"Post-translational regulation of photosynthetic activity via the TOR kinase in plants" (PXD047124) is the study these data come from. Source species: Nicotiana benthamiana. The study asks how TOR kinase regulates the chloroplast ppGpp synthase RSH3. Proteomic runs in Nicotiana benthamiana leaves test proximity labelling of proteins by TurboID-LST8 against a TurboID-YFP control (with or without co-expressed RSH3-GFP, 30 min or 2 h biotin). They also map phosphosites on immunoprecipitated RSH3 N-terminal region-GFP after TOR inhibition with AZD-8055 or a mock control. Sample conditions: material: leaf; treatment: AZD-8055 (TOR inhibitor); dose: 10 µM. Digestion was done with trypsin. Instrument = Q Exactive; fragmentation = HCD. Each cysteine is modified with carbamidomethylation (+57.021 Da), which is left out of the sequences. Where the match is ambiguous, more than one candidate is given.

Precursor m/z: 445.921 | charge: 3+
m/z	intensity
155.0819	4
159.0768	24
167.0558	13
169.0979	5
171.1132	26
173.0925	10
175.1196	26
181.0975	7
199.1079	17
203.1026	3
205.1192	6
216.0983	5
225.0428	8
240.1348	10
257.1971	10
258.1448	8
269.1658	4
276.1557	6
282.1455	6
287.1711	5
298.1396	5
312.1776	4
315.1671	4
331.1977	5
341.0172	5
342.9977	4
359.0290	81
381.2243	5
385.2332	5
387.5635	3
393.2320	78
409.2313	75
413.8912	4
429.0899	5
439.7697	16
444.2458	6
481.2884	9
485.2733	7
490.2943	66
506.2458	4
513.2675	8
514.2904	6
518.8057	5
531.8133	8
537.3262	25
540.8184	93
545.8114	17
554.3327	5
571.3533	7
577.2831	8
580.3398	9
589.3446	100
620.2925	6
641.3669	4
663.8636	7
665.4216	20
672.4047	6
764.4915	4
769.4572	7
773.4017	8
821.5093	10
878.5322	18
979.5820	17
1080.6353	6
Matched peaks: 175.1196: y1 | 312.1776: y2 | 409.2313: y3 | 205.1192: y3++ | 537.3262: y4 | 269.1658: y4++ | 665.4216: y5 | 764.4915: y6 | 821.5093: y7 | 878.5322: y8 | 439.7697: y8++ | 979.5820: y9 | 490.2943: y9++ | 1080.6353: y10 | 540.8184: y10++ | 589.3446: y11++ | 393.2320: y11+++ | 159.0768: b2 | 481.2884: y9-H2O++ | 531.8133: y10-H2O++ | 580.3398: y11-H2O++ | 169.0979: internal AP | 171.1132: internal PT-CO | 181.0975: internal PT-H2O | 199.1079: internal PT | 203.1026: internal TT | 216.0983: internal TGG | 257.1971: internal KK | 315.1671: internal TGGV | 513.2675: internal PTTGGV
Proposed peptides:
- SAPTTGGVKKPHR [99%]
Mods: none; Theoretical neutral mass: 1334.7419 Da; Cleavages seen: 11 of 12; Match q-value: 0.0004; Residues whose order the peaks leave open: S1-A2